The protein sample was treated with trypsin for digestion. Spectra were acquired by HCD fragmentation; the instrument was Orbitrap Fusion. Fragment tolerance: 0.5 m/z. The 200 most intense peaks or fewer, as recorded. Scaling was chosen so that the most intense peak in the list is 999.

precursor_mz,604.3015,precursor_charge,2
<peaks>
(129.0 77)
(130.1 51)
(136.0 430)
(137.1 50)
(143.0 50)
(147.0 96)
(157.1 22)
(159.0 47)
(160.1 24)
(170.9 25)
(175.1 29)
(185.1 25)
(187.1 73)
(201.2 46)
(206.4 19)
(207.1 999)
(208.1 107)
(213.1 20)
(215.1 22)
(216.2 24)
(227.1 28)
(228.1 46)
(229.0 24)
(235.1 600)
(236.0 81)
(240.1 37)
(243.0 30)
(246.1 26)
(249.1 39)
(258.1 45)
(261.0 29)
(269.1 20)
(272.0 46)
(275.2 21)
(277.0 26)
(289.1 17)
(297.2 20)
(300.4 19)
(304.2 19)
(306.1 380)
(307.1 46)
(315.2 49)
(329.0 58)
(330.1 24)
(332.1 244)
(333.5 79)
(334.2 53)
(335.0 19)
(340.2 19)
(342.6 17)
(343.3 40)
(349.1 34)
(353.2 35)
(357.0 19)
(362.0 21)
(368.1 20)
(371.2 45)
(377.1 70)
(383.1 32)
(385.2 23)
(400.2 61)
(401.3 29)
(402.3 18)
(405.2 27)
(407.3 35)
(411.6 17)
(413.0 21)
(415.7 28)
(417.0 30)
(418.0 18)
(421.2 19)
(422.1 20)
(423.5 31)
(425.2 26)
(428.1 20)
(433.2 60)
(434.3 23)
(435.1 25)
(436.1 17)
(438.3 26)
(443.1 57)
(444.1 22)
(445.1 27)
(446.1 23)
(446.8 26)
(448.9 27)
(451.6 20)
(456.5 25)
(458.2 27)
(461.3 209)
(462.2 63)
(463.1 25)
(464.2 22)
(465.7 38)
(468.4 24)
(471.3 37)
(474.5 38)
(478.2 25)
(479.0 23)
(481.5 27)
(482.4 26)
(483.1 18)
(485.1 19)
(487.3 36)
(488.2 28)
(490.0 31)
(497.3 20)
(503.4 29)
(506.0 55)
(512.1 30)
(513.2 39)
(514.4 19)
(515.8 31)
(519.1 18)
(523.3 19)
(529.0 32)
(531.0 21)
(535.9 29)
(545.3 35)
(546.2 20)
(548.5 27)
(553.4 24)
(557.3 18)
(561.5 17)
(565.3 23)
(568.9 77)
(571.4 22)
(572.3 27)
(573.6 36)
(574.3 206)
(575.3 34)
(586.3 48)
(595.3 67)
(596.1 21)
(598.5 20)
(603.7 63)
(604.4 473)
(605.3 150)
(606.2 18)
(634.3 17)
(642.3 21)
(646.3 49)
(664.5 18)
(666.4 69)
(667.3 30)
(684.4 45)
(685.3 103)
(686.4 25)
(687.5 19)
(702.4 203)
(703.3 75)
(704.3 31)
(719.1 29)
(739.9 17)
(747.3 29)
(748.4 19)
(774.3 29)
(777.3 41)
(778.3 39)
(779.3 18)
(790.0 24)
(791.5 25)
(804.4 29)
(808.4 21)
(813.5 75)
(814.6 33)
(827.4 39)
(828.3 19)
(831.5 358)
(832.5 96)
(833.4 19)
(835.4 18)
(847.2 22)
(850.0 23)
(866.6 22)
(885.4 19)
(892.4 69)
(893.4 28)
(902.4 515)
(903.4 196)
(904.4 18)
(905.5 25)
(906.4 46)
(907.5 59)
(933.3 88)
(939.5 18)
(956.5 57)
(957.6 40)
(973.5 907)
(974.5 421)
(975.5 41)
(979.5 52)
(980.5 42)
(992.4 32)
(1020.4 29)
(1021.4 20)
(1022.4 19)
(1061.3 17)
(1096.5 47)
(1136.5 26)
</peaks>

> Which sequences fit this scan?
AYAAEQIEGQK
Match confidence: 99%

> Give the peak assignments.
y1 at 147.0; y2 at 275.2; y3 at 332.1; y4 at 461.3; y5 at 574.3; y6 at 702.4; y7 at 831.5; y8 at 902.4; y9 at 973.5; y10 at 1136.5; b2 at 235.1; b3 at 306.1; b4 at 377.1; b7 at 747.3; b9 at 933.3; y6-H2O at 684.4; y6-NH3 at 685.3; a2 at 207.1; imm(Y) at 136.0; y4 iso1 at 462.2; y5 iso1 at 575.3; y6-NH3 iso1 at 686.4; y6 iso1 at 703.3; y7 iso1 at 832.5; y8 iso1 at 903.4; y9 iso1 at 974.5

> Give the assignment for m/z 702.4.
Identity of m/z 702.4: y6 - the last 6 residues (QIEGQK), charge 1+.

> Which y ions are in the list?
y1, y2, y3, y4, y5, y6, y7, y8, y9 and y10.